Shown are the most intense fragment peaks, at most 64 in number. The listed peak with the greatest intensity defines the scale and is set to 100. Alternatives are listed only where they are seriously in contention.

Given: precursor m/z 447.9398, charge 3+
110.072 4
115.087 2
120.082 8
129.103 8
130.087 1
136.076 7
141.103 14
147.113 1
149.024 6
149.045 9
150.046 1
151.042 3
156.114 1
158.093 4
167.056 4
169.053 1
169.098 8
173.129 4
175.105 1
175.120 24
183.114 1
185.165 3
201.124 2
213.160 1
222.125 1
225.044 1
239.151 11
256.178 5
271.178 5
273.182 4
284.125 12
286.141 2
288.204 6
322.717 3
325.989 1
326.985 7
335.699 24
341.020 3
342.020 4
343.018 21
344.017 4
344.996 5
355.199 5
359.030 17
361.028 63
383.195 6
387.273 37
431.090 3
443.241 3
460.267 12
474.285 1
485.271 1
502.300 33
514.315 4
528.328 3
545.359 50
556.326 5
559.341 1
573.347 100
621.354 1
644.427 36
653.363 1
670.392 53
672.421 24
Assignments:
175.120 → y1
288.204 → y2
387.273 → y3
502.300 → y4
670.392 → y6
335.699 → y6^2
256.178 → b2
460.267 → b4
573.347 → b5
672.421 → b6
158.093 → y1-17
271.178 → y2-17
485.271 → y4-17
653.363 → y6-17
239.151 → b2-17
443.241 → b4-17
222.125 → b4-17^2
556.326 → b5-17
545.359 → a5
644.427 → a6
141.103 → int(PA-28)
169.098 → int(PA)
185.165 → int(LV-28)
213.160 → int(LV)
284.125 → int(PAD)
286.141 → int(ADV)
383.195 → int(VPAD)
474.285 → int(RFGL)
120.082 → immonium F
Possible identities:
  VRFGLVPADVLR (confidence 0.99)
PTMs: none | Bonds covered: 8 of 11 | Observed mass: 1340.798 Da | Residues the ladder does not order: V1-R2, F3-G4, P7-A8

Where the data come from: Material from Homo sapiens was analysed. Protein digestion was performed with trypsin. Fragment ions were generated by HCD.